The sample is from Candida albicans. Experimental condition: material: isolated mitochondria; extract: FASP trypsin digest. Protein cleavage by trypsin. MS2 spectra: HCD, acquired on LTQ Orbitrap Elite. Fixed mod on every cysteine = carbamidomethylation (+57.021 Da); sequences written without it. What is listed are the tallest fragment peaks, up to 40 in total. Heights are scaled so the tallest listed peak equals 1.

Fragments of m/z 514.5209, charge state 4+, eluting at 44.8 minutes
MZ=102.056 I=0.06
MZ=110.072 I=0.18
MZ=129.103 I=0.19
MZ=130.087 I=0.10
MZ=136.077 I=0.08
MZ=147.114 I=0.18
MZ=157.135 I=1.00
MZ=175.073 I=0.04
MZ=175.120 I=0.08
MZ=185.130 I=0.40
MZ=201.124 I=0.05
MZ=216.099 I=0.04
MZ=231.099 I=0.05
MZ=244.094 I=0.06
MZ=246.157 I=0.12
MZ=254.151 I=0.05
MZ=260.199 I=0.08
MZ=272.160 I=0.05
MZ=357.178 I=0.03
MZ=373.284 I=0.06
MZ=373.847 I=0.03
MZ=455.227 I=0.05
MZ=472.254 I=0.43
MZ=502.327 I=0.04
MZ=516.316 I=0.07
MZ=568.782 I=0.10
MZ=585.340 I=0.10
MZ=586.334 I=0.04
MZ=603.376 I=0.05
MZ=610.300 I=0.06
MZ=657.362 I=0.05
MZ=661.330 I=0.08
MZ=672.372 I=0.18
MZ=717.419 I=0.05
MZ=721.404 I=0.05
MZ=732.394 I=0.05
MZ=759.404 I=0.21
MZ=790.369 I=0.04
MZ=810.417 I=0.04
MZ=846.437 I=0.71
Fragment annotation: 147.114 (y1 +K) | 260.199 (y2 +I) | 373.284 (y3 +L) | 502.327 (y4 +E) | 603.376 (y5 +T) | 717.419 (y6 +N) | 721.404 (b7) | 568.782 (b10(2+) +HYD) | 129.103 (y1-H2O) | 130.087 (y1-NH3) | 610.300 (b11-H2O(2+)) | 102.056 (imm(E)) | 110.072 (imm(H)) | 136.077 (imm(Y))
Match: KGDIVAHHYDTTNTELIK
Confidence: fairly high, 90%
Not ruled out: nothing close
PTMs: none
Explained intensity: 24%
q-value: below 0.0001
Species: Candida albicans
Measured neutral mass: 2054.054 Da
Order not fixed by the main ion series: K1-H7, H8-D10